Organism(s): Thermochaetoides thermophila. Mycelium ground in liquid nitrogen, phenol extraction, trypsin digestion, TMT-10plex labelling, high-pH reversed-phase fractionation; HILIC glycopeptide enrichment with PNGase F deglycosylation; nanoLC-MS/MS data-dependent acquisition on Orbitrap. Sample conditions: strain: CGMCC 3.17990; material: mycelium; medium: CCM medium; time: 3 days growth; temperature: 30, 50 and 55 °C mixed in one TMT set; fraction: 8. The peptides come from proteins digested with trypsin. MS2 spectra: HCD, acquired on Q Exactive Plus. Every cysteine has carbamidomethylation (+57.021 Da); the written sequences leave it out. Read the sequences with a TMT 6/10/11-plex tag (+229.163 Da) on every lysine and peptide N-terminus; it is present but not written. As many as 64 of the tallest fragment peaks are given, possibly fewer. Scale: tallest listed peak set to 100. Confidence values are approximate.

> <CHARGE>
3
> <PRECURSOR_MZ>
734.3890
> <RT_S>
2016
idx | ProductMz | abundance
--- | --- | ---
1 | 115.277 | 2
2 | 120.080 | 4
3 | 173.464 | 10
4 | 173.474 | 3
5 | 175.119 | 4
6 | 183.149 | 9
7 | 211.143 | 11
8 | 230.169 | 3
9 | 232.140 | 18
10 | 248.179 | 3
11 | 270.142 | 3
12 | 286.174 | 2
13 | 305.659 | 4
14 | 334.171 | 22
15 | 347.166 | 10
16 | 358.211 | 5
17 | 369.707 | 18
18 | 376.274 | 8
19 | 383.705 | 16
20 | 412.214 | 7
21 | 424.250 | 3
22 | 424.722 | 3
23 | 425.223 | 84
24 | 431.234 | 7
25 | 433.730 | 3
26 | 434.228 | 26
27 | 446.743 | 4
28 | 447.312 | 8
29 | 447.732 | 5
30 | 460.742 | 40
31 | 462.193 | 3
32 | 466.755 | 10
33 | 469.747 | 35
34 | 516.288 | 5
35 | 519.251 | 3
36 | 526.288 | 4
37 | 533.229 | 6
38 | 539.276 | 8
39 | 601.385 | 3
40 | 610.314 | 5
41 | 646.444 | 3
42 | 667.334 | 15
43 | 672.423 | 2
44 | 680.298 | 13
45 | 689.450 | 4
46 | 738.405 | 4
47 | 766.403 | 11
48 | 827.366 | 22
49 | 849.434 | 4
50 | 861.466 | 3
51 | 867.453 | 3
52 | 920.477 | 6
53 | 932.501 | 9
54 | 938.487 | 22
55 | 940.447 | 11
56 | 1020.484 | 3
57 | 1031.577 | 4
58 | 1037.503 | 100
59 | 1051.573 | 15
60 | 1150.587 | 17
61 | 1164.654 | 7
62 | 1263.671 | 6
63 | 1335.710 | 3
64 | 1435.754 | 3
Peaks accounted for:
120.080  immonium F
175.119  y1+
183.149  internal-LP-CO
211.143  internal-LP
230.169  intact tag
232.140  y2+
270.142  b3++
286.174  internal-TAI
305.659  b4++
334.171  b5++
347.166  y3+
358.211  internal-PLF
383.705  b6++
424.250  b2+
425.223  b7-H2O++
434.228  b7++
460.742  b8-H2O++
462.193  y4+
469.747  b8++
519.251  y9++
526.288  b9++
533.229  y5+
539.276  b3+
610.314  b4+
667.334  b5+
680.298  y6+
738.405  a6+
766.403  b6+
827.366  y7+
849.434  b7-H2O+
867.453  b7+
920.477  b8-H2O+
938.487  b8+
940.447  y8+
1020.484  y9-NH3+
1037.503  y9+
1051.573  b9+
1150.587  y10+
1164.654  b10+
1263.671  y11+
1435.754  y13+
Best match: GHDAGVTAILPLFFADDGR, probability 99%
Modified residues: only the fixed ones; Monoisotopic mass: 2200.1480 Da; Mass error: -1.3 ppm; Intensity explained: 82%; From protein: Uncharacterized protein (CTHT_0048400, G0SB01); Taxon: Chaetomium thermophilum; Observed mass: 2200.145 Da; Stretches of unproven order: G1-H2